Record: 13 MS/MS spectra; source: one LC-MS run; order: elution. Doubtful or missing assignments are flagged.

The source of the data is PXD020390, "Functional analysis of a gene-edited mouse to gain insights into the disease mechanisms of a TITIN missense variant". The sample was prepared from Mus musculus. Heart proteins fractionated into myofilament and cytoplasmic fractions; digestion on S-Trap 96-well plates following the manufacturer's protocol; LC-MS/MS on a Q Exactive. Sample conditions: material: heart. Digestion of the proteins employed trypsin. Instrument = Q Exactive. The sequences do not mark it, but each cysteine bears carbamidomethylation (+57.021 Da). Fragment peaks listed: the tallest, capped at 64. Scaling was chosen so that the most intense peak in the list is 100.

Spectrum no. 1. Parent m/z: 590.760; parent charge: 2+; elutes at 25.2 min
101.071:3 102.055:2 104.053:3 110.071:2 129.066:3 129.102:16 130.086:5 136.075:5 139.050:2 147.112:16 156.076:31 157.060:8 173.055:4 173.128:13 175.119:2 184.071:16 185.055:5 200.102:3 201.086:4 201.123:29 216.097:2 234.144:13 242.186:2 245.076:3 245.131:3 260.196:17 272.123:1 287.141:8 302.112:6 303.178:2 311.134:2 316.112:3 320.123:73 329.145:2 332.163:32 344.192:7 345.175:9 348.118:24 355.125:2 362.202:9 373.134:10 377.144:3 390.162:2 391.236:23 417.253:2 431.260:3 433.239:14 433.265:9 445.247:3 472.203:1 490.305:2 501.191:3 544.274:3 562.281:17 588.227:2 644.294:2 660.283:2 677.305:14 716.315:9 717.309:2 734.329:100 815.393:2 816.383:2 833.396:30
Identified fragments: none made
Assignment: no reliable match
Measured neutral mass: 1179.505 Da

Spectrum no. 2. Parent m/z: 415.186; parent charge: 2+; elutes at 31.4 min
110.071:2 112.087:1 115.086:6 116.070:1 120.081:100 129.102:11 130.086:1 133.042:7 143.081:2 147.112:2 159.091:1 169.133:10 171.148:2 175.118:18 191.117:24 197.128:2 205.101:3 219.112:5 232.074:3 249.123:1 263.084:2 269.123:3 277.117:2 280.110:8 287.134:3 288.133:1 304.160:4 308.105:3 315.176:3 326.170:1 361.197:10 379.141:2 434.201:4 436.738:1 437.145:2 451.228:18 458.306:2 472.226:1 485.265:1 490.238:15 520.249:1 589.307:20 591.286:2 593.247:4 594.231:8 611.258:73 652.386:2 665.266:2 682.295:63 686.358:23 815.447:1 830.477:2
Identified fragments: none made
Assignment: not identified
Measured neutral mass: 828.357 Da

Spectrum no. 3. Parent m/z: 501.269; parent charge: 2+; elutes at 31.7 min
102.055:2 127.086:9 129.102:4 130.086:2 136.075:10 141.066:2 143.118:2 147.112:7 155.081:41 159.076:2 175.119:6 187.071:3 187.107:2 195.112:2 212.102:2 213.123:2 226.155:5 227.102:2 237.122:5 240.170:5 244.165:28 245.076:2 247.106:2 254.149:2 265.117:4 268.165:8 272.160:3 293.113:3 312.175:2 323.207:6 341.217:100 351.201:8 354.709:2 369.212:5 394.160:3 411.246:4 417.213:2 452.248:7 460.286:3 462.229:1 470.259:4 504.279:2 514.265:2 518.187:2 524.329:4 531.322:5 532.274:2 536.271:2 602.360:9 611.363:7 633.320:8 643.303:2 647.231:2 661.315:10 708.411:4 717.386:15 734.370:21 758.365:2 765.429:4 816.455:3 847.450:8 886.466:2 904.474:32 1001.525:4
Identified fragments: none made
Assignment: no reliable match
Measured neutral mass: 1000.523 Da

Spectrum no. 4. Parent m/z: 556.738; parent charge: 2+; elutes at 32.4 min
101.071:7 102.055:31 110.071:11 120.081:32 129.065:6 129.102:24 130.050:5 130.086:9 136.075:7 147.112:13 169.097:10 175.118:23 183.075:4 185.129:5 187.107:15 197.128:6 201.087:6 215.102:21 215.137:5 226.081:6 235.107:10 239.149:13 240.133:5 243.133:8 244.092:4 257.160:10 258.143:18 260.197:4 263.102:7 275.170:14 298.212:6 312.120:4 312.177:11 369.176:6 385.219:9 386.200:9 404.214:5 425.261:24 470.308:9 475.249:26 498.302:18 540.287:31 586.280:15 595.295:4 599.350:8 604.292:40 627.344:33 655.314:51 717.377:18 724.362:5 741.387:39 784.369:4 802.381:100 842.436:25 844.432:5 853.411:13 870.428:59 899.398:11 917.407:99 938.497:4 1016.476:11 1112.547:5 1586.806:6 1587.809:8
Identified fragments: none made
Assignment: no peptide assigned
Measured neutral mass: 1111.461 Da

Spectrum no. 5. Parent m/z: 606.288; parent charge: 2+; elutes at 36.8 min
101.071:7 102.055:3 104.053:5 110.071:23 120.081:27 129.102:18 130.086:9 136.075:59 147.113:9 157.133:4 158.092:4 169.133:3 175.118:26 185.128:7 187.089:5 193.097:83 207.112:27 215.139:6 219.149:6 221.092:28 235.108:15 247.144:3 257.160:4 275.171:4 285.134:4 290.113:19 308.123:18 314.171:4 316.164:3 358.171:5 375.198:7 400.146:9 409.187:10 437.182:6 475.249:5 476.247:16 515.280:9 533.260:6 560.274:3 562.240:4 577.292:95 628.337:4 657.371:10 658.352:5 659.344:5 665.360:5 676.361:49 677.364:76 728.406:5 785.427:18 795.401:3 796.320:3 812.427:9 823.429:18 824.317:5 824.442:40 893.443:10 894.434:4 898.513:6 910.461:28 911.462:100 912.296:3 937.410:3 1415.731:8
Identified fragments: none made
Assignment: no reliable match
Measured neutral mass: 1210.561 Da

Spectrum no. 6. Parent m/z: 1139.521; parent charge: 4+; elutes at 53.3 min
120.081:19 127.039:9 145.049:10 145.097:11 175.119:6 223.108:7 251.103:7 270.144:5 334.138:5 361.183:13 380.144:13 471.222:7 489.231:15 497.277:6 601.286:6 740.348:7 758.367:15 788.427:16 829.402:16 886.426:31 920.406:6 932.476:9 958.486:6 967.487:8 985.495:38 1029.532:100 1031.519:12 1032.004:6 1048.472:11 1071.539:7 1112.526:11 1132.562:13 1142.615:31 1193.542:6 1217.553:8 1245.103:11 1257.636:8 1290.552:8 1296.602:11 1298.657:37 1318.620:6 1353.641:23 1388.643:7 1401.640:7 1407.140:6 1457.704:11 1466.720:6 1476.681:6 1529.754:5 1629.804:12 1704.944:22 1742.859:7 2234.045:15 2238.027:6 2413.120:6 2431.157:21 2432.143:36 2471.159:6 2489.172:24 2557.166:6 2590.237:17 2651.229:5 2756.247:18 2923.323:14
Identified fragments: none made
Assignment: no confident match
Measured neutral mass: 4554.055 Da

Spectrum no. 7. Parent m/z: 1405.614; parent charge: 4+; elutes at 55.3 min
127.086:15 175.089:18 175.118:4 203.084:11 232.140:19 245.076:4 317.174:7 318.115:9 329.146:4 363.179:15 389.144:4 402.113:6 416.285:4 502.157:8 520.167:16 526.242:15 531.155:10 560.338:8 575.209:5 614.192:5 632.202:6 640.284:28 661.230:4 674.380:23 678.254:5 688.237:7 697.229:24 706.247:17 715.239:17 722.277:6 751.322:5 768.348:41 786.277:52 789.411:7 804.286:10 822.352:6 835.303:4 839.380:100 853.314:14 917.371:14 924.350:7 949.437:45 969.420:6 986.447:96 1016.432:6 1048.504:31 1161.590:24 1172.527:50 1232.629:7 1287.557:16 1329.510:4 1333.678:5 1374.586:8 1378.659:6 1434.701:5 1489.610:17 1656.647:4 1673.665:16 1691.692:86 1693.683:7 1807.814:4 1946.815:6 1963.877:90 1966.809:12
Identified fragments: none made
Assignment: none found
Measured neutral mass: 5618.427 Da

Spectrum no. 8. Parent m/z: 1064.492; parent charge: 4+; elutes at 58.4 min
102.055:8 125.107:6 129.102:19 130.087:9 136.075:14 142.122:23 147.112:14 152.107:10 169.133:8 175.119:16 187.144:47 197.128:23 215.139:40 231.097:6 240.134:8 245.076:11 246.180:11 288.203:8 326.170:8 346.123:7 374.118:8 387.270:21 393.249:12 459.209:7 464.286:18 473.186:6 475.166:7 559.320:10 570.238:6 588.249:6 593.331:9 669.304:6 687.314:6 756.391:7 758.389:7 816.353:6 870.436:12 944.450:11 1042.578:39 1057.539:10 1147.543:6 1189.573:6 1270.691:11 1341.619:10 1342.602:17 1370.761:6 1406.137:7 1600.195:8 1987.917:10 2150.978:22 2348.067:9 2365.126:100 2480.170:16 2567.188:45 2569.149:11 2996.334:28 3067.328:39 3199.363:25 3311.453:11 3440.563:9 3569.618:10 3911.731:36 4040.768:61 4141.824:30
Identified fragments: none made
Assignment: unknown
Measured neutral mass: 4253.939 Da

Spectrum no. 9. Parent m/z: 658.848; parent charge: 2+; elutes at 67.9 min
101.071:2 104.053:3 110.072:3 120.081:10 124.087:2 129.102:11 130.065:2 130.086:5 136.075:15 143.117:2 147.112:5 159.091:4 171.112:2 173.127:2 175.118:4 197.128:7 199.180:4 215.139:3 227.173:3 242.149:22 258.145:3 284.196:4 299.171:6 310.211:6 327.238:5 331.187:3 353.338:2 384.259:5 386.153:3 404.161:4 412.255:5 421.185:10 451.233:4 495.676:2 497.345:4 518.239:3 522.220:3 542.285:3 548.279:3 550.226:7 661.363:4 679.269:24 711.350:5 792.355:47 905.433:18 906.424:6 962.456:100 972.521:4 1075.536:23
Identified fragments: none made
Assignment: unidentified
Measured neutral mass: 1315.681 Da

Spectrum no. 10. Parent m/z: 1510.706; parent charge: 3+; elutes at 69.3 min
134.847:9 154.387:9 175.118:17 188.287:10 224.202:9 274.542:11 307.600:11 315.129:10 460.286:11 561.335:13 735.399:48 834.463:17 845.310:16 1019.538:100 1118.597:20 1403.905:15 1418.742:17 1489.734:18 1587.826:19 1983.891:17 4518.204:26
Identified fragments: none made
Assignment: none found
Measured neutral mass: 4529.096 Da

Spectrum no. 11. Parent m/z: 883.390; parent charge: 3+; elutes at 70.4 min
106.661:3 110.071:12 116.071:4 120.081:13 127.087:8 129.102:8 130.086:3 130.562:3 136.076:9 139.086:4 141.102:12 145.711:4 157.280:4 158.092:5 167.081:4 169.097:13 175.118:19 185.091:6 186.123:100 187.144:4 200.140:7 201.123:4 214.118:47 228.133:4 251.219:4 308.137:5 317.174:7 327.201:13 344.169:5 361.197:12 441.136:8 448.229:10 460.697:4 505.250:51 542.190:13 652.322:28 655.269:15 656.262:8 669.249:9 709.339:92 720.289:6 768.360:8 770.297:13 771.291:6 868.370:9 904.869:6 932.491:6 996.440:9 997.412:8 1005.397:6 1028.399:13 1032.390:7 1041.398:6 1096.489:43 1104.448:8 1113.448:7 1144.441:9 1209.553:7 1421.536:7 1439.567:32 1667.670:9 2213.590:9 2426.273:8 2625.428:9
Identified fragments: none made
Assignment: no confident match
Measured neutral mass: 2647.148 Da

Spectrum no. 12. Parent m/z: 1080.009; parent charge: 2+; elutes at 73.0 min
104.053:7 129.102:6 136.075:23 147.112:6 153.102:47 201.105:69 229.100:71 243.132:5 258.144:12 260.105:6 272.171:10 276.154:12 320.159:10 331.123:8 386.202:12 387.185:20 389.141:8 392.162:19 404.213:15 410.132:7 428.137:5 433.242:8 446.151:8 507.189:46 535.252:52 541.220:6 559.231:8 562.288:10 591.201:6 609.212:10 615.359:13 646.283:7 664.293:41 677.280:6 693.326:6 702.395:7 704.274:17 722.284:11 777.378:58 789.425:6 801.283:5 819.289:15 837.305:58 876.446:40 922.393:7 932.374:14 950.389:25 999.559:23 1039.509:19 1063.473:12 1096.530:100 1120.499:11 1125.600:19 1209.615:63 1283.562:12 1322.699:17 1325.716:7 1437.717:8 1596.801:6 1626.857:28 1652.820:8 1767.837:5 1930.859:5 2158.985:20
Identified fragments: none made
Assignment: unknown
Measured neutral mass: 2158.003 Da

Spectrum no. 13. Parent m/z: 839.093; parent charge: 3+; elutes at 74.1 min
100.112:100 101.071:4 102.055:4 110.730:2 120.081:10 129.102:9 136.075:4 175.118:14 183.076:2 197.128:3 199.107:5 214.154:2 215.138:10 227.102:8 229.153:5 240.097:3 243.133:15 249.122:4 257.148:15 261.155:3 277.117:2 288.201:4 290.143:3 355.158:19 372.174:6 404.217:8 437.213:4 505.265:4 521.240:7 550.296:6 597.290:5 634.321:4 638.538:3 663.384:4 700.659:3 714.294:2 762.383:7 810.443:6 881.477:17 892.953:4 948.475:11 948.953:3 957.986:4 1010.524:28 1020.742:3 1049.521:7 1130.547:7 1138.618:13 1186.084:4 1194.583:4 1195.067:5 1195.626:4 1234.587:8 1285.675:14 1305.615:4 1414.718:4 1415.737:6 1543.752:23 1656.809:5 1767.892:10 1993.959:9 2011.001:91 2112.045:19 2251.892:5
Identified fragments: none made
Assignment: none found
Measured neutral mass: 2514.257 Da
Seems to contain ions of: LEEAGGATSVQIEMNK, 2+, precursor 838.91. Ions: b2 = 243.133; y2 = 261.155; b3 = 372.174; y4 = 521.240; y5 = 634.321; y6 = 762.383; y8 = 948.475